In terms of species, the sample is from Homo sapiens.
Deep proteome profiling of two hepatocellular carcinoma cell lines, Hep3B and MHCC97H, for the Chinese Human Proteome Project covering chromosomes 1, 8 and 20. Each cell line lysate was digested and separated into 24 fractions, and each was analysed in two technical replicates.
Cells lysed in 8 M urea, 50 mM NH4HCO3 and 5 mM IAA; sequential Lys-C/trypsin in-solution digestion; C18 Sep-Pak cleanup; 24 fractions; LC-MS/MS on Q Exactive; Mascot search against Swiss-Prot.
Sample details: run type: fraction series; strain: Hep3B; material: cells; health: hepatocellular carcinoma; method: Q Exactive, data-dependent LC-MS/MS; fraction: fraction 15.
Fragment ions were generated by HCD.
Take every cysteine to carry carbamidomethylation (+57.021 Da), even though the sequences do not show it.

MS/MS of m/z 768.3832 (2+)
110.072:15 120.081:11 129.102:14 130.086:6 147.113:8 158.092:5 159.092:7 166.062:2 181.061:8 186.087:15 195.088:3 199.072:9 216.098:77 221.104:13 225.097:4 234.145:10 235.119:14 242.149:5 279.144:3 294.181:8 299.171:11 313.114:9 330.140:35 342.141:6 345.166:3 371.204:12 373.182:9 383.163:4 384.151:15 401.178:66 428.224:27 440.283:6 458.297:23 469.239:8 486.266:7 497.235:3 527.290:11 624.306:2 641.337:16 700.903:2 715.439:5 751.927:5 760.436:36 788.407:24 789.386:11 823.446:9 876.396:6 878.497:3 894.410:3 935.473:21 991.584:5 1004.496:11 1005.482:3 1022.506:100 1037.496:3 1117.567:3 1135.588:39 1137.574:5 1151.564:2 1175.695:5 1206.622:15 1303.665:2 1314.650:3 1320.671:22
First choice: SQNAISFFNVGHSK, 0.99
Modified residues: none
Elemental formula: C68H102N20O21
Precursor mass error: -0.6 ppm
Protein: Oxysterol-binding protein-related protein 11 (OSBPL11, Q9BXB4)
Protein's organism: Homo sapiens
Order not fixed by the main ion series: S1-Q2
Assignments:
1022.506,y9
216.098,b2
401.178,b4
1135.588,y10
330.140,b3
428.224,y4
788.407,y7
1320.671,y12
935.473,y8
641.337,y6
110.072,Imm-H
1206.622,y11
186.087,internal NA
384.151,b4-NH3
129.102,y1-H2O
371.204,y3
1004.496,y9-H2O
120.081,Imm-F
527.290,y5
299.171,internal NAI
234.145,y2
313.114,b3-NH3
373.182,a4
199.072,b2-NH3
147.113,y1
130.086,y1-NH3
158.092,internal NA-CO
383.163,b4-H2O
225.097,internal HS
195.088,internal GH
1005.482,y9-NH3
497.235,b5-NH3
624.306,y6-NH3